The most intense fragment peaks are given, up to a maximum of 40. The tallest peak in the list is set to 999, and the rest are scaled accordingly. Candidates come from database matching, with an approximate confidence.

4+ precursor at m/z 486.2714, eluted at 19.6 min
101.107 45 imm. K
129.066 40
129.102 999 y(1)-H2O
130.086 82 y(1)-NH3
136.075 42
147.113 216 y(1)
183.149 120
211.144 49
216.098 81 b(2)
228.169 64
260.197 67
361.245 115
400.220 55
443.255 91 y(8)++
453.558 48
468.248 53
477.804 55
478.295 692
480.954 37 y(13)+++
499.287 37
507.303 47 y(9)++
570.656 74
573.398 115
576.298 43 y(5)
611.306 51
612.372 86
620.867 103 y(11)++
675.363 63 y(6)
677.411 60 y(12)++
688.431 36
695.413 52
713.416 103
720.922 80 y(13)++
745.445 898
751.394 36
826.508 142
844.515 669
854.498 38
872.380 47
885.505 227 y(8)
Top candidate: TNQGTSINLKPIVEKGDK
Est. probability: 99%
Formula: C83H144N24O29 | Calculated monoisotopic mass: 1941.0531 Da | Matched intensity: 37% | Backbone bonds with an ion: 9 of 17 | Protein match: DNA-directed RNA polymerase subunit beta (rpoB, F0RA30) | Location: 723-740 | Neutral mass: 1941.056 Da

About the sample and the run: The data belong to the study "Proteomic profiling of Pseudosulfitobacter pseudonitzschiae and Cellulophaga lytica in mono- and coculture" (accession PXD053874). Species listed for the study: Cellulophaga lytica and Pseudosulfitobacter pseudonitzschiae. The sample: material: cells from agar colonies; medium: RMAR agar (1.2% agar). For digestion, trypsin was used. Which instrument and fragmentation? Orbitrap Exploris 480 and HCD.